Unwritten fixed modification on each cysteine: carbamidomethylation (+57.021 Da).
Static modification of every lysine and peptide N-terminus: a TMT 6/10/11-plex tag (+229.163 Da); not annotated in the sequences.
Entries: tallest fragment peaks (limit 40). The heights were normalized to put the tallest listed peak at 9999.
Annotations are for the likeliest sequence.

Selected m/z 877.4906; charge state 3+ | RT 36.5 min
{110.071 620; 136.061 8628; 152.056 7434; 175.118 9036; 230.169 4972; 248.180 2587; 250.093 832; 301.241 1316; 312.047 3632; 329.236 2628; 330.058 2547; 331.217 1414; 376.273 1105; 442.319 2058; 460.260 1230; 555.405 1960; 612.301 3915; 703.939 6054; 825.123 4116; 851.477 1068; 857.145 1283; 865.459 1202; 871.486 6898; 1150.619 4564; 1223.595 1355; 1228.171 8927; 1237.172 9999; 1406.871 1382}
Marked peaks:
m/z 175.118: y1
m/z 331.217: y2
m/z 460.260: y3
m/z 1223.595: y9
m/z 612.301: y9++
m/z 329.236: b1
m/z 442.319: b2
m/z 555.405: b3
m/z 1406.871: b8
m/z 703.939: b8++
m/z 1228.171: b16++
m/z 301.241: a1
m/z 871.486: p-NH3+++
m/z 110.071: Imm-H
m/z 230.169: whole tag
Candidates, best first: {"VILHLKEDQTEYLEERR as its M+1 isotope": "99%"}
Mods: only the fixed ones | Chemical formula: C111[13C]8H195N29[15N]2O35 | Calculated mass: 2628.4641 Da | Cleavages seen: 7 of 16

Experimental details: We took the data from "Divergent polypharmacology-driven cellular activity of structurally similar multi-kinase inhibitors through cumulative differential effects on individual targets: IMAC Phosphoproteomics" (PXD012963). The sample is from Homo sapiens. The study compares two structurally related multi-kinase inhibitors, foretinib and cabozantinib, in lung cancer cells to explain their different anticancer activity. This dataset holds IMAC phosphoproteomics of H1155 cells treated with either drug or DMSO in duplicate, with all six samples combined in one TMT 6-plex pool and split into fractions. Sample conditions: strain: NCI-H1155; material: cells; health: lung cancer cell line; dose: 1 µM; time: 3 h; extract: IMAC phosphopeptide enrichment; tmt channels: DMSO vehicle, foretinib, cabozantinib (duplicates each). Protein digestion was performed with trypsin. MS used: Q Exactive.